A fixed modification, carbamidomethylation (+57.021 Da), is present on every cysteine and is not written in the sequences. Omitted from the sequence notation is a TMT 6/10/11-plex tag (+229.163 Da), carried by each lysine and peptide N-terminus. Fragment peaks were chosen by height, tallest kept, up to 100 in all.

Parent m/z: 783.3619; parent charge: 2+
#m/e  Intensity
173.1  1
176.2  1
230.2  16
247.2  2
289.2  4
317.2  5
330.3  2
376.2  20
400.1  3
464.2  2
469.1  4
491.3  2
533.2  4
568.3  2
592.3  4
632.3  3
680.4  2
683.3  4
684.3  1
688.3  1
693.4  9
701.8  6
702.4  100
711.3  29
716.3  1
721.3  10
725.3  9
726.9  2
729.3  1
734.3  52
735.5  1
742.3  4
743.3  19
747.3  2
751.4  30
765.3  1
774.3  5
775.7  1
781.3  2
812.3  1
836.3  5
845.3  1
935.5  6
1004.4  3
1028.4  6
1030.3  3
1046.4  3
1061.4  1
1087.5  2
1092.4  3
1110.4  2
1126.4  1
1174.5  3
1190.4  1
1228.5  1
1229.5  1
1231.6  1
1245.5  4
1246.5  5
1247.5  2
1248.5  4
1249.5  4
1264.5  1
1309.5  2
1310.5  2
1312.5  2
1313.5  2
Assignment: SM(ox)S(ph)VDETDK - 99%
Modifications: oxidation on M2 and phosphorylation on S3
Calculated mass: 1564.7098 Da
Error: -0.3 ppm
Matched intensity: 30%
Annotation:
376.2 → y1
491.3 → y2
592.3 → y3
721.3 → y4
836.3 → y5
935.5 → y6
317.2 → b1
845.3 → b5
1190.4 → b8
1004.4 → y7-98
533.2 → b3-98
632.3 → b4-98
747.3 → b5-98
1092.4 → b8-98
289.2 → a1
734.3 → p-98(2+)
774.3 → p-18(2+)

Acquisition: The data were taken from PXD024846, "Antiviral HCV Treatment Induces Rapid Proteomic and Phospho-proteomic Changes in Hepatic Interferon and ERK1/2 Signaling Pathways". The analysed material came from Homo sapiens. Acquisition was done on Orbitrap Fusion. Fragment tolerance: 0.5 m/z.